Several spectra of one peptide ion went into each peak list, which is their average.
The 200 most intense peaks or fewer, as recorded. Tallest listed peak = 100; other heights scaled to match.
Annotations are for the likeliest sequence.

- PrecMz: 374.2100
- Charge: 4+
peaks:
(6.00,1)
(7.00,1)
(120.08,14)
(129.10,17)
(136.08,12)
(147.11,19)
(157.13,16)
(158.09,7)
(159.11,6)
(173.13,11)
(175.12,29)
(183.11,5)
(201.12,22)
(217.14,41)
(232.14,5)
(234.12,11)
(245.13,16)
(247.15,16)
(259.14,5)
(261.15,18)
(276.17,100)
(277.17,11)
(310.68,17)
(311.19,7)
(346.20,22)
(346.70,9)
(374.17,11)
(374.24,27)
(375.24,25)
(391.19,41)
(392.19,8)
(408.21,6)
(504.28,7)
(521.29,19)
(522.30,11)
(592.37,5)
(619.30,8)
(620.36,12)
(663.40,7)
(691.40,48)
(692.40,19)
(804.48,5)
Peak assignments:
158.09 → y1-17
175.12 → y1
259.14 → y2-17
261.15 → b4(2+)
276.17 → y2
277.17 → y2+i
310.68 → b5(2+)
311.19 → b5(2+)+i
346.20 → b6(2+)
346.70 → b6(2+)+i
391.19 → y3
392.19 → y3+i
408.21 → b3
504.28 → y4
521.29 → b4
522.30 → b4+i
592.37 → a5
619.30 → y5
620.36 → b5
663.40 → a6
691.40 → b6
692.40 → b6+i
804.48 → b7
Ranking: {"RHNIVAIADIDTR": "99%"}
Modifications: none
Calculated mass: 1492.8110 Da
Matched intensity: 60%
From protein: Carbamoyl phosphate synthase small chain (carA, P0A6F1)
Protein positions: 104-116
Order not fixed by the main ion series: R1-N3

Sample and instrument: The sample material stems from Escherichia coli. Fragmentation: HCD.